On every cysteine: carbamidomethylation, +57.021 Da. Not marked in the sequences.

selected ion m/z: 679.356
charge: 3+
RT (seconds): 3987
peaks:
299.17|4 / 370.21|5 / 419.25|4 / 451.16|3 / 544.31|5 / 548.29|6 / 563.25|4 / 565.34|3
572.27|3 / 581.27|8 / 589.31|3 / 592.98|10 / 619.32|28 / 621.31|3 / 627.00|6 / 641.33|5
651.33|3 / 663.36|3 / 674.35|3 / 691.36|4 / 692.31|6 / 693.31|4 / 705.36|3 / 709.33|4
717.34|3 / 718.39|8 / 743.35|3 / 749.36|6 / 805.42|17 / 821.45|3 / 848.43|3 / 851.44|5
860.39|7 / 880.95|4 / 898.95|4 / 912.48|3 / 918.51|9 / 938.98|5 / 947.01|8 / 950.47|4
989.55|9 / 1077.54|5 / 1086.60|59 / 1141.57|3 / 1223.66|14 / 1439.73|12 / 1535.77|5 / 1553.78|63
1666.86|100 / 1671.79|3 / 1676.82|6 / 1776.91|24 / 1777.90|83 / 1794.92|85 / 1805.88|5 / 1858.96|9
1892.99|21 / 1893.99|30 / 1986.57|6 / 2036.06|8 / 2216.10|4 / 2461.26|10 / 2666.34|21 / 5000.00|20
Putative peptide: AAVQLNDTHPALSVAELMR
Estimated confidence: near certain
Close rivals: -
Chemical formula: C87H146N26O28S
Calculated monoisotopic mass: 2035.0521 Da
Intensity explained: 70%
Bonds covered: 13 of 18
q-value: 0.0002
Measured neutral mass: 2035.046 Da
Order not fixed by the main ion series: D7-T8, E16-R19
Peak labels: b4 at 370.21; y4 at 548.29; y5 at 619.32; b13-NH3 2+ at 651.33; y6 at 718.39; y7 at 805.42; y8 at 918.51; y17-NH3 2+ at 938.98; b9 at 950.47; y9 at 989.55; y10 at 1086.60; y11 at 1223.66; y13 at 1439.73; y14-H2O at 1535.77; y14 at 1553.78; y15 at 1666.86; y16-H2O at 1776.91; y16-NH3 at 1777.90; y16 at 1794.92; y17 at 1893.99; prec at 2036.06

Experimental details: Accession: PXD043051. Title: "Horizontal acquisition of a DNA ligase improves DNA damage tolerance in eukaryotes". Sampled organism(s): Adineta vaga. Sample conditions: material: whole animal soluble protein extract. Protease for the digest: trypsin. Spectra from timsTOF Pro.